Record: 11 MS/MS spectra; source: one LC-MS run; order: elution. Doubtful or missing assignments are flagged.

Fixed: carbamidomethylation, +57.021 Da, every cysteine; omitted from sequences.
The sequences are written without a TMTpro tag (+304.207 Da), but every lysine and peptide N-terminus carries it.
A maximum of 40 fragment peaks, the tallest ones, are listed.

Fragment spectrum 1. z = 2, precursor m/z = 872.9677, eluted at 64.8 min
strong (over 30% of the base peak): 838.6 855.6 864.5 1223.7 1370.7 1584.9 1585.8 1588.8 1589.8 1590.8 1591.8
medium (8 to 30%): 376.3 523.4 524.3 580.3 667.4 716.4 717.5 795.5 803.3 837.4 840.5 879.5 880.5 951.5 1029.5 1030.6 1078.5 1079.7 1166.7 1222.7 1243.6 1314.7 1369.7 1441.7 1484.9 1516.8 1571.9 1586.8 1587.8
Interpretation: AFGSGAAYGGVAAVSR
Conf.: highly likely, 90%
Formula: C71[13C]7H122N20[15N]2O23 | Source protein: Uncharacterized protein (KY5_0722c, A0A291Q1W8) | Protein's organism: Streptomyces formicae
Peak assignments: y8 716.4; y9 879.5; y12 1078.5; y14 1222.7; y15 1369.7; b1 376.3; b2 523.4; b3 580.3; b4 667.4; b6 795.5; b8 1029.5

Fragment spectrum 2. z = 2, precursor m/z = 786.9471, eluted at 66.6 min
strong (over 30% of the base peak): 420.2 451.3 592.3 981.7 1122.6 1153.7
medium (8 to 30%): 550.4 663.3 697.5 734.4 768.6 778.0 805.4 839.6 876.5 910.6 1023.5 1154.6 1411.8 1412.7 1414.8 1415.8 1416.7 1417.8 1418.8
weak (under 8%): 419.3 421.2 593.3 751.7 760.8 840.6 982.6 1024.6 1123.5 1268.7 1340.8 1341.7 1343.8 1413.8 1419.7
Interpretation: N(+0.98)GDAAAAFVK
Conf.: highly likely, 95%
Formula: C58[13C]14H115N13[15N]4O21 | Source protein: Molybdenum ABC transporter, periplasmic molybdenum-binding protein ModA (KY5_2512c, A0A291Q6W7) | Protein's organism: Streptomyces formicae
Peak assignments: y1 451.3; y2 550.4; y3 697.5; y4 768.6; y5 839.6; y6 910.6; y7 981.7; y9 1153.7; b1 420.2; b3 592.3; b4 663.3; b5 734.4; b6 805.4; b7 876.5; b8 1023.5; b9 1122.6; precursor-H2O^2 778.0; b1 iso1 421.2; b3 iso1 593.3; y5 iso1 840.6; y7 iso1 982.6; b8 iso1 1024.6; b9 iso1 1123.5; y9 iso1 1154.6

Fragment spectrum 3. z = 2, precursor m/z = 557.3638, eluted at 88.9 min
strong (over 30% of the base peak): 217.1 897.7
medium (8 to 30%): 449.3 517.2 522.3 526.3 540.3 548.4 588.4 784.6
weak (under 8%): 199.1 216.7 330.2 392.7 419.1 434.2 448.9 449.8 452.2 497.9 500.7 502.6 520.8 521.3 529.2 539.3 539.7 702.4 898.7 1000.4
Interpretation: AIVPVLPT
Conf.: more likely than not, 70%
Peak assignments: y2 217.1; y3 330.2; y5 526.3; b3 588.4; b5 784.6; b6 897.7; precursor-H2O^2 548.4; b6 iso1 898.7

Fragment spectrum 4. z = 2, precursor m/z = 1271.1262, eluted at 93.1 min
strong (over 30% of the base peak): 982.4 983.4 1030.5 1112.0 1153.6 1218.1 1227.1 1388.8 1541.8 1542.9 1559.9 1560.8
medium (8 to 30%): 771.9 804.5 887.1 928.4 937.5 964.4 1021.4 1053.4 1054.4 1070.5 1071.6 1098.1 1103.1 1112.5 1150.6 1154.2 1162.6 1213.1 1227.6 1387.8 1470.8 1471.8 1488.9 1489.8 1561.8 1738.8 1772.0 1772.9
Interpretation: SIGLEHEGFLTAPDTWYTEA
Conf.: highly likely, 90%
Formula: C110[13C]7H170N24[15N]2O37 | Source protein: N-acetylmuramoyl-L-alanine amidase (KY5_7686c, A0A291QMJ0) | Protein's organism: Streptomyces formicae
Peak assignments: y8 982.4; y9 1053.4; y13 1471.8; b5 804.5; b7 1070.5; b10 1387.8; b11 1488.9; b12 1559.9; b14 1772.0; b17^2 1112.0; y8-H2O 964.4; b11-H2O 1470.8; b12-H2O 1541.8; y9 iso1 1054.4

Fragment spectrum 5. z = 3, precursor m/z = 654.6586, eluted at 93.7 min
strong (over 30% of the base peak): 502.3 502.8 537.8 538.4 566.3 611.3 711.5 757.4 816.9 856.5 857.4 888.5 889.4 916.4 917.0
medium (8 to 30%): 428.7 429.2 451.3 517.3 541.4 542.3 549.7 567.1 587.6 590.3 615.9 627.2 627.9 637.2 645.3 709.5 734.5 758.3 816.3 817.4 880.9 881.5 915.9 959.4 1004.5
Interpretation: SYSDVFAGDAQWQAL
Conf.: highly likely, 90%
Formula: C83[13C]7H129N19[15N]2O28 | Source protein: Aconitate hydratase (KY5_6133, A0A291QHG3) | Protein's organism: Streptomyces formicae
Peak assignments: y4 517.3; y5 645.3; y8 888.5; y9 959.4; b4 757.4; b5 856.5; b7^2 537.8; b8^2 566.3; b12^2 816.9; b13^2 880.9; b14^2 916.4; b5 iso1 857.4

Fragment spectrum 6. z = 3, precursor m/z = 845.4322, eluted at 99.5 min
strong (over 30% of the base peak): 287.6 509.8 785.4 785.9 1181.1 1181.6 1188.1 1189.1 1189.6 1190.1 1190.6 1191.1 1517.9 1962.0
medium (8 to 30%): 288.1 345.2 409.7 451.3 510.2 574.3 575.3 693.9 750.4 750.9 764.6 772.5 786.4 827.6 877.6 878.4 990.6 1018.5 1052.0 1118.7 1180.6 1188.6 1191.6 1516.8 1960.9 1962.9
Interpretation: ELGCLIQVALDAEEN(+0.98)GRGER
Conf.: highly likely, 90%
Formula: C99[13C]7H177N29[15N]2O38S | Source protein: Pyridoxal phosphate homeostasis protein (KY5_2060c, A0A291Q6A5) | Protein's organism: Streptomyces formicae
Peak assignments: y5 574.3; y5^2 287.6; y6^2 345.2; y7^2 409.7; y9 1018.5; y9^2 509.8; b5 877.6; b6 990.6; b7 1118.7; b11 1516.8; b15 1960.9; b19^2 1180.6; b12-H2O^2 785.9; b11-H2O^2 or b11-NH3^2 750.4; y14-NH3^2 or b4 764.6; y5 iso1 575.3; b5 iso1 878.4

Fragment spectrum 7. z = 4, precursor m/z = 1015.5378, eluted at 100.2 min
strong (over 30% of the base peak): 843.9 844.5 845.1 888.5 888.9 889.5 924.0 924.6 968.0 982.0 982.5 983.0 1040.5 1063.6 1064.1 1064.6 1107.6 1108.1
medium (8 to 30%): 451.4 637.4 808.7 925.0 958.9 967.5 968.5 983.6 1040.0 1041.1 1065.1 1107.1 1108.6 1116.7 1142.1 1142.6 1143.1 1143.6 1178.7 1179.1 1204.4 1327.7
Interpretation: VDITGQVVTEDATAAASYPAPVITDIYGEAVDAK
Conf.: about even, 60%
Peak assignments: y1 451.4; y3 637.4; y16^2 982.0; y17^2 1064.1; y18^2 1107.6; y19^2 1143.1; b8 1116.7; b17^2 968.0; b18-H2O^2 1040.0

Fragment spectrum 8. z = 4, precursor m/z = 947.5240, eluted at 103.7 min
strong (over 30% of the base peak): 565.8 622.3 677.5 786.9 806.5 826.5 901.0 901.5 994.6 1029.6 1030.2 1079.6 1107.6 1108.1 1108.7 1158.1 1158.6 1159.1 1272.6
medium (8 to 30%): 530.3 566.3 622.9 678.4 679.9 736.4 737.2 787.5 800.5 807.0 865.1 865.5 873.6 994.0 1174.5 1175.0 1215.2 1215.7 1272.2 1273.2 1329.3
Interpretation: ITSAPVADALDLTGVASVVDIGGGQGHLVHTLLER picked at isotope +1
Conf.: highly likely, 85%
Formula: C160[13C]7H278N44[15N]2O53 | Source protein: O-methyltransferase (KY5_6672c, A0A291QIR9) | Protein's organism: Streptomyces formicae
Peak assignments: y4 530.3; y10 1174.5; y17^2 901.0; y20^2 1029.6; y22^2 1107.6; y23^2 1158.6; y25^2 1272.6; b4 677.5; b6 873.6; b12^2 736.4; b15^2 865.1; a10 1215.7; y19^2 or b18^2 994.0; b4 iso1 678.4

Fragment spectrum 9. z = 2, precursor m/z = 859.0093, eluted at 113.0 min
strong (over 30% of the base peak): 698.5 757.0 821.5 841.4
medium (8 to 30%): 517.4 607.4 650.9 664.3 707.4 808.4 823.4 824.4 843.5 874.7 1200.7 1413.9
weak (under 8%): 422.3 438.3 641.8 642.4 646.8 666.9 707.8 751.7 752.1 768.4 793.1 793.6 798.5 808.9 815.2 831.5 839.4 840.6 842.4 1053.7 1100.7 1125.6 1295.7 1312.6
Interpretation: LVFPIPELSIVEG
Conf.: highly likely, 90%
Formula: C76[13C]7H134N14[15N]2O22 | Source protein: Methyltransferase, putative (KY5_0156c, A0A291Q106) | Protein's organism: Streptomyces formicae
Peak assignments: y8 843.5; y10 1053.7; y11 1200.7; b2 517.4; b3 664.3; b5 874.7; b7 1100.7; b10 1413.9

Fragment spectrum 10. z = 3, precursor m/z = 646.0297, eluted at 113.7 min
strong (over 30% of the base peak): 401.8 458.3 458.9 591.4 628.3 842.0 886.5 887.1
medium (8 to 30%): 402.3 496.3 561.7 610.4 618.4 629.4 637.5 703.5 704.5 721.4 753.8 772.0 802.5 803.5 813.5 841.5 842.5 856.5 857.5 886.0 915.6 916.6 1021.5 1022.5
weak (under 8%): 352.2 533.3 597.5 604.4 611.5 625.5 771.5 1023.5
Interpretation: ADLVVLPELWTTGAF
Conf.: highly likely, 90%
Formula: C86[13C]7H143N17[15N]2O25 | Source protein: N-formylglutamate deformylase (KY5_4140, A0A291QC61) | Protein's organism: Streptomyces formicae
Peak assignments: y5 496.3; y9 1021.5; b3 604.4; b4 703.5; b4^2 352.2; b5 802.5; b5^2 401.8; b6 915.6; b9^2 628.3; b10^2 721.4; b11^2 771.5; b14^2 886.0; b13-H2O^2 841.5; b4 iso1 704.5; b5 iso1 803.5; b6 iso1 916.6

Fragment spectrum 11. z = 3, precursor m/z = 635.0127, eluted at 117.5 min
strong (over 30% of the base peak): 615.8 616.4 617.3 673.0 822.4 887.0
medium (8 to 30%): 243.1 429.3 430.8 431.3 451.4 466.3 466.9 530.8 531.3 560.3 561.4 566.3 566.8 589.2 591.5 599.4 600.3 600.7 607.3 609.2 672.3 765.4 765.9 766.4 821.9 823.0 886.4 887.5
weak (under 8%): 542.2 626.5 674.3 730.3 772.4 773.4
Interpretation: TPEEVAEAVLDALEL
Conf.: about even, 60%
Peak assignments: y5 560.3; y7 772.4; b7^2 530.8; b8^2 566.3; b9^2 615.8; b10^2 672.3; b11^2 730.3; b12^2 765.9; b13^2 822.4; b14^2 887.0; y2-H2O 243.1; y5-H2O 542.2

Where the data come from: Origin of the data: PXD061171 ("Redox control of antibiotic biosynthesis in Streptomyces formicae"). The sample was prepared from Streptomyces formicae. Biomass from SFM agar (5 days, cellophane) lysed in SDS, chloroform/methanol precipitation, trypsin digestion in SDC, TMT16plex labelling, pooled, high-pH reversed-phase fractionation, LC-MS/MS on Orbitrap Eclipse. The sample: material: whole-cell biomass; medium: SFM agar; time: 5 days growth. Proteins were cut into peptides with trypsin. Tandem mass spectra were obtained on Orbitrap Eclipse by means of CID fragmentation. Fragment m/z values are accurate only to about 0.5.